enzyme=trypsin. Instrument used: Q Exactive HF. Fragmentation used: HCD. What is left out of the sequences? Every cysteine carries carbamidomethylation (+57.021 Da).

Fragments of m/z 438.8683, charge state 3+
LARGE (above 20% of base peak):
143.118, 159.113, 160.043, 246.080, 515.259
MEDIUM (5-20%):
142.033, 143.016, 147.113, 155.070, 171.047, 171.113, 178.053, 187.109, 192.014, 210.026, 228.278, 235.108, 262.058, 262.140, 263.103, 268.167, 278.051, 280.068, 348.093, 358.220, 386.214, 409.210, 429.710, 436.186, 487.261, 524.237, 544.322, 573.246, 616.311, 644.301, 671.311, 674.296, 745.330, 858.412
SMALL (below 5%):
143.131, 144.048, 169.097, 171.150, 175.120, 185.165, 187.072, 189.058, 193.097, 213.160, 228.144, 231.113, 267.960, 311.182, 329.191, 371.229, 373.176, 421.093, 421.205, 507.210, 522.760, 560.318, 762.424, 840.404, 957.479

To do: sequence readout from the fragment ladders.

The precursor ion at m/z 438.8683 carries charge 3+, so its neutral mass is 1313.583 Da.

Take water plus a proton (19.018) as the start and read the y series from the C-terminus:
y1 147.113: +128.095 = K
y2 262.140: +115.027 = D
y3 409.210: +147.070 = F
y4 524.237: +115.027 = D
y5 671.311: +147.074 = F
Delta mass, final y ion to intact peptide (MH+): 643.28 = an unresolved gap

Reading the b ions from the N-terminus, with a proton (1.007) as the start:
b2 228.144: +227.137 = possibly A + R, or L/I + N, or Q + V (order not shown)
b3 329.191: +101.047 = T
b4 386.214: +57.023 = G
b5 515.259: +129.045 = E
b6 644.301: +129.042 = E

Together the steps give <gap 227.137>TGEEFDFDK, with each open stretch written as its mass.

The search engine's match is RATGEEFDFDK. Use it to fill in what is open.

227.137: RA, 227.138 by calculation
Its calculated mass is 1313.589 Da, and the precursor gives 1313.583.

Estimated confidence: 90%
What each peak is: 147.11 [y1], 262.14 [y2], 409.21 [y3], 524.24 [y4], 671.31 [y5], 228.14 [b2], 329.19 [b3], 386.21 [b4], 515.26 [b5], 644.30 [b6], 507.21 [y4-17], 311.18 [b3-18], 358.22 [a4], 487.26 [a5]